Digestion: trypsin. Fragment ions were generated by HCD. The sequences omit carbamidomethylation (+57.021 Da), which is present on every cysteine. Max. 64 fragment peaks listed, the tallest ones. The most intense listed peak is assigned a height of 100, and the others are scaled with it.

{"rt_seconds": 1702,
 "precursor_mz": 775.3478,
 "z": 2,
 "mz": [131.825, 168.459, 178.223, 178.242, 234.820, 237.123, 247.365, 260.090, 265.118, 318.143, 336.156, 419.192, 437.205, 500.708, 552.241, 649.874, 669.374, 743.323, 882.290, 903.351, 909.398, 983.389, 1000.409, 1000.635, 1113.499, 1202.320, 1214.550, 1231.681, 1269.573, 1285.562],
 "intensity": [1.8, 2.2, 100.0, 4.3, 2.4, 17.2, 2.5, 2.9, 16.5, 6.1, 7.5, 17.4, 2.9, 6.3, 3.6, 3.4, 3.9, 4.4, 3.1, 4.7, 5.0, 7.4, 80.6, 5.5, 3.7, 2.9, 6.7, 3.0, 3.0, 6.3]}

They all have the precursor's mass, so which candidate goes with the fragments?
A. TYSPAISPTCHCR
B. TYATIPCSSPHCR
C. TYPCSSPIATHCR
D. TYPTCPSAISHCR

Choice B, TYATIPCSSPHCR. Ion types: b and y; matched: 2 for A, 10 for B, 2 for C and 2 for D.

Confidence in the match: near certain
Explained peaks:
a2: 237.123
b2: 265.118
b3-H2O: 318.143
b3: 336.156
b4-H2O: 419.192
b4: 437.205
y8++: 500.708
y4-NH3: 552.241
y6: 743.323
y7: 903.351
y8-NH3: 983.389
y8: 1000.409
y9: 1113.499
y10: 1214.550
y11: 1285.562